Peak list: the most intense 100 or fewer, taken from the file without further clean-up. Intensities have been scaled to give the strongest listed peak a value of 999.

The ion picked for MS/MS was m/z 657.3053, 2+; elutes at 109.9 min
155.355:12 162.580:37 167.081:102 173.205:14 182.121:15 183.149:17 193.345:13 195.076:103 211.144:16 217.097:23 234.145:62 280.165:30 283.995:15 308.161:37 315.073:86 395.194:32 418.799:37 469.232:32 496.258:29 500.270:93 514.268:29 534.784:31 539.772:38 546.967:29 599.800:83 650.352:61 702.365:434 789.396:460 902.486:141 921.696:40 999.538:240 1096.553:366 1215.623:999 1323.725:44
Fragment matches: 234.145 y2+, 702.365 y6+, 789.396 y7+, 902.486 y8+, 999.538 y9+, 500.270 y9++, 315.073 b2+, 534.784 y10-H3PO4++, 217.097 b2-H3PO4+, 514.268 b5-H3PO4+, 183.149 int. PL-CO, 211.144 int. PL
Call: FS(+79.97)PLSPLEESK
Confidence: firm
Mods: phosphorylation on S2 | Molecular formula: C56H89N12O22P | Theoretical neutral mass: 1312.5952 Da | Mass error: +0.6 ppm | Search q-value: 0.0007 | Precursor neutral mass: 1312.596 Da

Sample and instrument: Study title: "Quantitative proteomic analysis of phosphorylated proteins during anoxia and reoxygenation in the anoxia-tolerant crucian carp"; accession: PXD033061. This one is from Carassius carassius. Experimental condition: material: brain; extract: phosphopeptides (TiO2 enrichment). Protein cleavage by trypsin. These spectra were measured on Q Exactive.